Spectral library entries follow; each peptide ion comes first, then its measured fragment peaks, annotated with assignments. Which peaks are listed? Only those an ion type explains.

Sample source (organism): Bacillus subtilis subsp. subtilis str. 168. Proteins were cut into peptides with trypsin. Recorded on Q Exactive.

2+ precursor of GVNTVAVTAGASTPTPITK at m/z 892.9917
peak 248.161 183 [y2]
peak 271.139 316 [b3]
peak 354.177 535 [b4-H2O]
peak 372.187 306 [b4]
peak 453.246 421 [b5-H2O]
peak 458.299 614 [y4]
peak 656.399 521 [y6]
peak 915.519 222 [y9]
peak 972.531 273 [y10]
peak 973.530 278 [y10 M+1]
peak 1043.561 238 [y11]
peak 1144.619 745 [y12]
peak 1243.709 423 [y13]
peak 1314.711 999 [y14]
Probability: 0.99